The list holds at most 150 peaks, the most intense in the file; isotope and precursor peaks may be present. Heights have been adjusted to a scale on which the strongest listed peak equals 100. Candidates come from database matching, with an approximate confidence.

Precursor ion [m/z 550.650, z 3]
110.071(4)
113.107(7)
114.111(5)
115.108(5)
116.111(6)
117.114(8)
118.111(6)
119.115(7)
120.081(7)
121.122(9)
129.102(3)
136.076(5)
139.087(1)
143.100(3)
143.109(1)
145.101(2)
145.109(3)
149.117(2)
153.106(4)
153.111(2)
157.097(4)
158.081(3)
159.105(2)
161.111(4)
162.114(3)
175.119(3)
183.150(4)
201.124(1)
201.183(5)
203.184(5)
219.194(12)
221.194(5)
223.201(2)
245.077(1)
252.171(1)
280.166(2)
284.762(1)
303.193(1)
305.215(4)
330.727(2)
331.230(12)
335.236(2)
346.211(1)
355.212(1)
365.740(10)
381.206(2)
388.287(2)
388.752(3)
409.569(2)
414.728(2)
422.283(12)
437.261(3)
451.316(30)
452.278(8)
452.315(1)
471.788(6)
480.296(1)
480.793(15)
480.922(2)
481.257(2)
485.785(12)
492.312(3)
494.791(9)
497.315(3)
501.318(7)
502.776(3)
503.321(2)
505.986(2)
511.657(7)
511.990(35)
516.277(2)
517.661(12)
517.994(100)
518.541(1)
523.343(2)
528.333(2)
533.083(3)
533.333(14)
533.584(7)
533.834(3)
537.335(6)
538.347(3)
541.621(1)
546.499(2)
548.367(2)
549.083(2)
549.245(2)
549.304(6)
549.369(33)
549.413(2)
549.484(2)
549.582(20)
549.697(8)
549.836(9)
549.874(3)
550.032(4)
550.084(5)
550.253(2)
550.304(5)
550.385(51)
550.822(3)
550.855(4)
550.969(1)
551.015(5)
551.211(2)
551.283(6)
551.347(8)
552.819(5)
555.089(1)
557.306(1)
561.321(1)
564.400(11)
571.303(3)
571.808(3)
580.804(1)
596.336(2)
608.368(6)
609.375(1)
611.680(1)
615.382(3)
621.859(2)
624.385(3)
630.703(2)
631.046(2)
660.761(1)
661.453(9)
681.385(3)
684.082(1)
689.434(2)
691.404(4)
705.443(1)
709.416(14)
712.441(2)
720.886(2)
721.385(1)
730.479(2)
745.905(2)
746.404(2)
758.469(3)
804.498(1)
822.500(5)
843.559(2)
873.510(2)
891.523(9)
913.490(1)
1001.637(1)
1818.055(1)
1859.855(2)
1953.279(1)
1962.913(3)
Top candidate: (itraq8)-FVGTIS(ph)PIK(itraq8) [99%]
Modified residues: an iTRAQ 8-plex tag on the N-terminus, phosphorylation on S6 and an iTRAQ 8-plex tag on K9
Chemical formula: C60[13C]14H125N16[15N]2O21P
Calculated monoisotopic mass: 1648.9415 Da
Explained intensity: 39%
Neutral mass: 1648.928 Da
Stretches of unproven order: V2-G3
Annotation:
ion	m/z
y1 +K(itraq8)	451.316
y2 +I	564.400
y3 +P	661.453
y3 2+	331.230
y4 2+ +S(ph)	414.728
b1 +(itraq8)-F	452.278
b3 +VG	608.368
b4 +T	709.416
b5 +I	822.500
y4-H3PO4	730.479
y4-H3PO4 2+	365.740
y5-H3PO4	843.559
y5-H3PO4 2+	422.283
y7-H3PO4 2+	501.318
b2-H2O	533.333
b4-H2O	691.404
b6-H3PO4	891.523
p-H3PO4 3+	517.994
internal VG-CO	129.102
internal VG	157.097
cleaved tag	305.215
tag reporter	113.107
tag reporter	114.111
tag reporter	115.108
tag reporter	116.111
tag reporter	117.114
tag reporter	118.111
tag reporter	119.115
tag reporter	121.122
y1 13C	452.315
b3 13C	609.375

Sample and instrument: Species sampled: Phaeodactylum tricornutum. Recorded for this sample: material: cells; fraction: fraction 2. Spectrometer: LTQ Orbitrap Velos.